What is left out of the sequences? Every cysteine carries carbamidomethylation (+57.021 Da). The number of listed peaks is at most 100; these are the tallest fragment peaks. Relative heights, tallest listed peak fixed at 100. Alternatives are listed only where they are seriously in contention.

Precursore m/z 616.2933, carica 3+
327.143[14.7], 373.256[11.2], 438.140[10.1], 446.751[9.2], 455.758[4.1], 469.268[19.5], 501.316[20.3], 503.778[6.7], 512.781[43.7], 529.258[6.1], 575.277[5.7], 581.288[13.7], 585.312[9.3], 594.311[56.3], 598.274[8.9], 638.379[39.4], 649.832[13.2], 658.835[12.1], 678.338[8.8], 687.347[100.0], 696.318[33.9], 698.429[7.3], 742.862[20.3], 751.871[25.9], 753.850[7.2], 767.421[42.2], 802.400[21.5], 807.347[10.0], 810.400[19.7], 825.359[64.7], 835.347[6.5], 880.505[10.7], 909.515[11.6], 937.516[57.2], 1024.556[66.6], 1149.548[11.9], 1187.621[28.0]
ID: ENTEGEYSGLEHQVVR, 99%
Modifications: none
Chemical formula: C77H119N23O30
Theoretical neutral mass: 1845.8493 Da
Bonds covered: 12 of 15
Order taken from the database: E1-N2, V14-R16
Fragment annotation:
373.256,y3
469.268,y8^2
501.316,y4
503.778,y9-18^2
512.781,y9^2
585.312,y10-18^2
594.311,y10^2
638.379,y5
649.832,y11-18^2
658.835,y11^2
678.338,y12-18^2
687.347,y12^2
742.862,y13-18^2
751.871,y13^2
767.421,y6
802.400,y14^2
880.505,y7
937.516,y8
1024.556,y9
1187.621,y10
Likely co-fragmented peptide: VKIKDNPNIEDCVFR, charge 3, m/z 616.32; its peaks: y4 581.288, y5 696.318, y6 825.359, b8 909.515, y9 1149.548

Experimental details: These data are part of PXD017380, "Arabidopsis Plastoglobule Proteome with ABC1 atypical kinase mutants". The sample material stems from Arabidopsis thaliana. Experimental condition: strain: Col-0; time: 2.5 weeks growth; medium: soil, 16 hour photoperiod. The proteins had been digested by trypsin. The spectra were recorded on Q Exactive.